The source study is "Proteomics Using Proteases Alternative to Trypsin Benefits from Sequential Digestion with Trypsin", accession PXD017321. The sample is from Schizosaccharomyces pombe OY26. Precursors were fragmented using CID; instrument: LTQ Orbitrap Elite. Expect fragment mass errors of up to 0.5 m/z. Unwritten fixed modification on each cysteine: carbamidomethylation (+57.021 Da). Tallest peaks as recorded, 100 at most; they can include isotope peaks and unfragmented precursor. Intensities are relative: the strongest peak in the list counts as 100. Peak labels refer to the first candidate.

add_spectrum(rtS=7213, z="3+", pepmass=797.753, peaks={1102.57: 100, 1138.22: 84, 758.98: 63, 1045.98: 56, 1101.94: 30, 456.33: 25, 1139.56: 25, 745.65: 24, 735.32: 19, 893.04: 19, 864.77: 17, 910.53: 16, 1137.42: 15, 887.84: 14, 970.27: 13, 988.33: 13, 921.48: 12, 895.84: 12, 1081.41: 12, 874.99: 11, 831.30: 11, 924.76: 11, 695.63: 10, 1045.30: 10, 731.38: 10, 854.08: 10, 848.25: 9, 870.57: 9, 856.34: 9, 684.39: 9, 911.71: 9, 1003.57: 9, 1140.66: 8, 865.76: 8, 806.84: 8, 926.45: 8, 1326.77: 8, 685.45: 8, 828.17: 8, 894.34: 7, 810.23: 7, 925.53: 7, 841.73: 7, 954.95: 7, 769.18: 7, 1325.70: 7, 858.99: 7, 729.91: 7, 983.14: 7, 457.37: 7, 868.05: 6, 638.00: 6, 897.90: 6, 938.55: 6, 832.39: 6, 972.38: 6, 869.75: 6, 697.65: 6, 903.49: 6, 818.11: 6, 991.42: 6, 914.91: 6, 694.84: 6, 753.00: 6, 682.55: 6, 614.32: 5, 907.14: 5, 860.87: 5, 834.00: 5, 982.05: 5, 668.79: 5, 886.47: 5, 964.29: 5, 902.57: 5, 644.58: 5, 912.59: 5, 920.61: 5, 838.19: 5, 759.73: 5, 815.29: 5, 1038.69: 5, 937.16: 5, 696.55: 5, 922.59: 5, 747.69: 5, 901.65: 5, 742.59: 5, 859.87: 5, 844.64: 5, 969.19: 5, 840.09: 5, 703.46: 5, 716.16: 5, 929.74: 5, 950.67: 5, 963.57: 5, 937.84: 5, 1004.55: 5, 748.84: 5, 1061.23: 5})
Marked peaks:
y8	902.57
y9 +T	1003.57
y15²⁺	854.08
b6	614.32
b14²⁺	745.65
b18²⁺	988.33
b20²⁺ +DL	1101.94
b20³⁺	735.32
b21²⁺ +A	1137.42
b21³⁺	758.98
y19²⁺ or b19²⁺	1045.98
y9 13C	1004.55
Sequence: DVSQALAPFKSMITEEKVDLAV
Probability: 99%
Mods: none
Monoisotopic mass: 2390.2403 Da
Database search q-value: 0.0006
Species: Schizosaccharomyces pombe
Stretches of unproven order: D1-L6, P8-I13, E15-V18, D19-L20